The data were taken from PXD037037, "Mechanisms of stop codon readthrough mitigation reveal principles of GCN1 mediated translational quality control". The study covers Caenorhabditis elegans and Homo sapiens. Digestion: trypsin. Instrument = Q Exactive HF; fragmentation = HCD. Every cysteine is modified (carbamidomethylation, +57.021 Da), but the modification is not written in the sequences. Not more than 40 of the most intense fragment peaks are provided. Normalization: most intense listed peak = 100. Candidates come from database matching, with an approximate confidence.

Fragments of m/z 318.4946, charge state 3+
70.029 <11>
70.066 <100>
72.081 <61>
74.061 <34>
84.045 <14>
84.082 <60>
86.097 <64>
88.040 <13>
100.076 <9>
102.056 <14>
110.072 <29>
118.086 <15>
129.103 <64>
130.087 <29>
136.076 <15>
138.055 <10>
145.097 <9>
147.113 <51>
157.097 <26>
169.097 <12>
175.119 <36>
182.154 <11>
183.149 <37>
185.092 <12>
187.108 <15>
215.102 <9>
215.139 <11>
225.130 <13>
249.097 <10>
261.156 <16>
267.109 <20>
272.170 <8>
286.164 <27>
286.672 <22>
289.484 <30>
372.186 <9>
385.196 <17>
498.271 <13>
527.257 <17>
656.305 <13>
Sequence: SPIEHENK (high, 99%)
Modifications: none
Calculated monoisotopic mass: 952.4614 Da
Mass error: +0.6 ppm
Bond coverage: 6 of 7
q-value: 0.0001
From protein: Vitellogenin-4 (vit-4, P18947)
Order taken from the database: H5-E6
Fragment assignments: 70.066 imm(P), 74.061 y1++, 84.045 imm(E-H2O), 84.082 imm(K-NH3), 86.097 imm(L/I), 102.056 imm(E), 110.072 imm(H), 129.103 y1-H2O+, 130.087 y1-NH3+, 147.113 y1+, 157.097 a2+, 185.092 b2+, 249.097 internal EH-H2O, 261.156 y2+, 267.109 internal EH, 289.484 y7+++, 372.186 y3-H2O+, 385.196 y6++, 527.257 y4+, 656.305 y5+